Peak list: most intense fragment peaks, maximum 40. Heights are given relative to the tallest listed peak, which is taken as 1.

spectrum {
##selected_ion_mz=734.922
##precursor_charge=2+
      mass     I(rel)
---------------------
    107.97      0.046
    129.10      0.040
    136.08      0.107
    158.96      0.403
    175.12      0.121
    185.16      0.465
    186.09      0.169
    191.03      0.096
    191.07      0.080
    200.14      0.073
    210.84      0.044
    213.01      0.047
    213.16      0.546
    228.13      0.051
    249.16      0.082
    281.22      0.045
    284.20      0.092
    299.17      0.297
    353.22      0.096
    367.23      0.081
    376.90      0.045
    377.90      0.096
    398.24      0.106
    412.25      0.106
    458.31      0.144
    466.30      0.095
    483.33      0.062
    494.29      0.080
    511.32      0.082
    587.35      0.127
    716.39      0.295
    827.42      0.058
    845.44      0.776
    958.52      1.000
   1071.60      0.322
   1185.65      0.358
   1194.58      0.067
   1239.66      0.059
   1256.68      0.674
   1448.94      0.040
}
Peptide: VLANLLEEEGLIR - 99%
Mods: none
Elemental formula: C65H113N17O21
Protein match: ABC-1 domain-containing protein (NVIE_027970, A0A060HKN0)
Measured neutral mass: 1467.829 Da
Order not fixed by the main ion series: V1-L2, G10-I12
Peak identities: 175.12 -> y1, 458.31 -> y4, 587.35 -> y5, 716.39 -> y6, 845.44 -> y7, 958.52 -> y8, 1071.60 -> y9, 1185.65 -> y10, 1256.68 -> y11, 213.16 -> b2, 284.20 -> b3, 398.24 -> b4, 511.32 -> b5, 827.42 -> y7-H2O, 1239.66 -> y11-NH3, 494.29 -> b5-NH3, 185.16 -> a2, 483.33 -> a5, 186.09 -> internal AN, 200.14 -> internal NL-CO, 228.13 -> internal NL, 299.17 -> internal LAN, 412.25 -> internal LANL

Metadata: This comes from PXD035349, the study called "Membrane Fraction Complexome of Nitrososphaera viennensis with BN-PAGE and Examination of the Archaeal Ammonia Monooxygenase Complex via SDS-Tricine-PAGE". Sampled organism(s): Nitrososphaera viennensis EN76. enzyme=trypsin. The measurements were made on Q Exactive HF. Fragment m/z values are singly charged equivalents where a charge could be assigned, and as recorded otherwise.